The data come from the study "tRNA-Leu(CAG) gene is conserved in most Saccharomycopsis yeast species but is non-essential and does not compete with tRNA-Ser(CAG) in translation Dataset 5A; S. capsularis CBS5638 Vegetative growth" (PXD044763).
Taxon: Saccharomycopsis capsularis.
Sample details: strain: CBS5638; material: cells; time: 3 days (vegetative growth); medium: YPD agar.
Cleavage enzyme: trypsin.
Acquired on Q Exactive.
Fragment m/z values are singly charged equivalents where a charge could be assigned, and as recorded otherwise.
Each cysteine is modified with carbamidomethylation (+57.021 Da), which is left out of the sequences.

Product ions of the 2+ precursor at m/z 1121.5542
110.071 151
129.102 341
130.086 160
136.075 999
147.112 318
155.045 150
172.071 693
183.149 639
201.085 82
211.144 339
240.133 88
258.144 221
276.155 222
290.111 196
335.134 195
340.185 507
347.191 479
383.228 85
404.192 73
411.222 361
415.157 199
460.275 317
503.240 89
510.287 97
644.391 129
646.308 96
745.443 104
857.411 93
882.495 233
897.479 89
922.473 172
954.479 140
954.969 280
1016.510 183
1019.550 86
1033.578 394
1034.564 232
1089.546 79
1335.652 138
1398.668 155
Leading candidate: GNYPIEAVTM[Oxidation]MHHTALLAEK - 0.55 or GNYPIEAVTMM[Oxidation]HHTALLAEK - 0.45
The site of the modification is ambiguous.
From protein: Pyruvate kinase (DASC09_000290, A0AAV5QDD5)
Protein positions: 343-362
What each peak is for the leading candidate: 110.071 = imm. H | 129.102 = y(1)-H2O+ | 130.086 = y(1)-NH3+ | 136.075 = imm. Y | 147.112 = y(1)+ | 155.045 = b(2)-NH3+ | 172.071 = b(2)+ | 183.149 = int PI-CO | 201.085 = int EA | 211.144 = int PI | 258.144 = y(2)-H2O+ | 276.155 = y(2)+ | 335.134 = b(3)+ | 340.185 = int PIE | 347.191 = y(3)+ | 411.222 = int PIEA | 415.157 = b(4)-NH3+ | 460.275 = y(4)+ | 510.287 = int PIEAV | 644.391 = y(6)+ | 745.443 = y(7)+ | 882.495 = y(8)+ | 954.479 = y(17)++ | 1019.550 = y(9)+ | 1089.546 = precursor-CH4SO++ | 1398.668 = y(12)+